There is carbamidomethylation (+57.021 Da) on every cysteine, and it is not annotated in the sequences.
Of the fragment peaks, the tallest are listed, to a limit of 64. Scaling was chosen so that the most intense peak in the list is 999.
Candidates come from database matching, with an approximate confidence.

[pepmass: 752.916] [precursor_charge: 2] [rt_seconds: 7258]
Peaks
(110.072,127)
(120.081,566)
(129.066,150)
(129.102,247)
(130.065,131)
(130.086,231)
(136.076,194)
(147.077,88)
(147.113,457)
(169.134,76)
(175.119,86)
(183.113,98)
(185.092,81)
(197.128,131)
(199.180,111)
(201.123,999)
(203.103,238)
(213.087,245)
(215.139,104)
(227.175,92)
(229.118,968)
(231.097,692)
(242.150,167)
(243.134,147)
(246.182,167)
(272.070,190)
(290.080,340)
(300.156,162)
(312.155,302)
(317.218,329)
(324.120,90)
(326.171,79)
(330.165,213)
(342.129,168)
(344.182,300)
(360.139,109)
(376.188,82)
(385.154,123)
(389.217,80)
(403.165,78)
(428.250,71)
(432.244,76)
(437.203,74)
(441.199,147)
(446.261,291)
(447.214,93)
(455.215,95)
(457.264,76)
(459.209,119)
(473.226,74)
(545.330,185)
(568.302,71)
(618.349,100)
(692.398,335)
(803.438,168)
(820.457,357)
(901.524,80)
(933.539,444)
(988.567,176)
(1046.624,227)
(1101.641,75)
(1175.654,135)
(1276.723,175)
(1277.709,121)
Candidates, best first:
1. VETELLQFVEAVK 99%
Calculated mass: 1503.8185 Da | Matched intensity: 75% | Cleavages seen: 11 of 12 | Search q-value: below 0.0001 | Order not fixed by the main ion series: V1-E2
Peaks accounted for: immonium F at 120.08, y1-H2O at 129.10, y1-NH3 at 130.09, y1 at 147.11, int LL-CO at 199.18, a2 at 201.12, int ET-CO at 203.10, int ET-H2O at 213.09, int EL-CO at 215.14, int LL at 227.18, b2 at 229.12, int ET at 231.10, int LQ at 242.15, int EL at 243.13, y2 at 246.18, int VEA at 300.16, b3-H2O at 312.16, y3 at 317.22, int TEL-H2O at 326.17, b3 at 330.17, int ETE-H2O at 342.13, int TEL at 344.18, int ETE at 360.14, int FVE at 376.19, int LQF at 389.22, y4-H2O at 428.25, b4-H2O at 441.20, y4 at 446.26, int TELL at 457.26, b4 at 459.21, int ETEL at 473.23, y5 at 545.33, y6 at 692.40, y7 at 820.46, y8 at 933.54, y9 at 1046.62, y11 at 1276.72

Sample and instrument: Sampled organism(s): Glycine max. Sample conditions: material: leaf; setting: growth chamber, vermiculite; time: 28 days after planting. The digest was prepared with trypsin. Instrument of acquisition: Q Exactive HF.